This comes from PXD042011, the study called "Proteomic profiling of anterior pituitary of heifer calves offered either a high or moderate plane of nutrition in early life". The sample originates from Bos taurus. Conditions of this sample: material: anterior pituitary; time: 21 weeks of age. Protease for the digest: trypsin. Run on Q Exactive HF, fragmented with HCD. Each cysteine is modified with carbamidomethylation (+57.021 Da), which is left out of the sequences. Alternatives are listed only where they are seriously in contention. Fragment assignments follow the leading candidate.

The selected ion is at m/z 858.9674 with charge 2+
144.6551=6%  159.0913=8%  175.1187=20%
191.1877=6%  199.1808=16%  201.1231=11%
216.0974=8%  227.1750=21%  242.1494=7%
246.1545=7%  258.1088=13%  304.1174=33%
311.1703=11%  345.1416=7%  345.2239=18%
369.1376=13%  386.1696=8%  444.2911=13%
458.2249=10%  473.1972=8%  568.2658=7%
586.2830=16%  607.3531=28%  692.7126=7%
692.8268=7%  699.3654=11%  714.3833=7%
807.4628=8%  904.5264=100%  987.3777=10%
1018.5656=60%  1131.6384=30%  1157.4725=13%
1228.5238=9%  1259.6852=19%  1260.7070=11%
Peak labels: y8 904.5264, y9 1018.5656, y10 1131.6384, y5 607.3531, y1 175.1187, y3 345.2239, b5 586.2830, QE internal 258.1088, y4 444.2911, b3-H2O 311.1703, b2 201.1231, b6 699.3654, b4 458.2249, SQ internal 216.0974, y7 807.4628, SQEQ internal 473.1972, b5-H2O 568.2658, SQE internal 345.1416, QL internal 242.1494
Peptide candidates:
1) LSQEQLNPSIYVGLR, probability 0.99
Chemical formula: C76H125N21O24
Mass error: -0.2 ppm
Cleavages seen: 10 of 14
From protein: Transcobalamin-2 (TCN2, Q9XSC9)
Precursor neutral mass: 1715.920 Da